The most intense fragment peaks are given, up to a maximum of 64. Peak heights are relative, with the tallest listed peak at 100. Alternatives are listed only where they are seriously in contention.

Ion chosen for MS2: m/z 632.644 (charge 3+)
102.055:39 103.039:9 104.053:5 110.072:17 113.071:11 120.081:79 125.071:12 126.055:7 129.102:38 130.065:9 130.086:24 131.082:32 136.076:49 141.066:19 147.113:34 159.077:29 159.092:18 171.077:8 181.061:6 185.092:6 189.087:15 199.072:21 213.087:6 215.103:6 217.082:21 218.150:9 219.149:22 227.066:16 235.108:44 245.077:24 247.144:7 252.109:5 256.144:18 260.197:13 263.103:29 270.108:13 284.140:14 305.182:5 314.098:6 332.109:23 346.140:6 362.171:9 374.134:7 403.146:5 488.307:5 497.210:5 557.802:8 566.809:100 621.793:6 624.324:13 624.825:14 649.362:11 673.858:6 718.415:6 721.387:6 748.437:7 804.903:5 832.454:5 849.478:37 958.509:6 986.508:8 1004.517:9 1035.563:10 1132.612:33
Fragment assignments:
147.11: y1 +K
218.15: y2 +A
305.18: y3 +S
649.36: y6 +RTS
748.44: y7 +V
849.48: y8 +T
1035.56: y9 +W
1132.61: y10 +P
566.81: y10++
624.32: y11++ +D
673.86: y12++ +V
804.90: y14++ +DF
159.08: b2 +AS
403.15: b4 +ED
129.10: y1-H2O
130.09: y1-NH3
832.45: y8-NH3
557.80: y10-H2O++
141.07: b2-H2O
270.11: b3-H2O
131.08: a2
171.08: int. TS-H2O
185.09: int. DP-CO
189.09: int. TS
199.07: int. SE-H2O
213.09: int. DP
215.10: int. VD
217.08: int. SE
219.15: int. FV-CO
227.07: int. ED-H2O
235.11: int. DF-CO
245.08: int. ED
247.14: int. FV
256.14: int. PW-CO
263.10: int. DF
284.14: int. PW
314.10: int. SED-H2O
332.11: int. SED
362.17: int. DFV
102.06: immonium E
120.08: immonium F
159.09: immonium W
624.83: y11++ iso1
Match: ASEDFVDPWTVRTSSAK, confident
Modified residues: none
Calculated monoisotopic mass: 1894.9061 Da
Source protein: Tryptophan--tRNA ligase, cytoplasmic (Wars1, P32921)
Residues whose order the peaks leave open: A1-S2, R12-S14

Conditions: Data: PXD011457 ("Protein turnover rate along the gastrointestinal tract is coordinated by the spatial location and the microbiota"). The sample was prepared from Mus musculus. The sample: fraction: SAX fraction pH 3. Protease for the digest: trypsin. Ion dissociation was performed by HCD.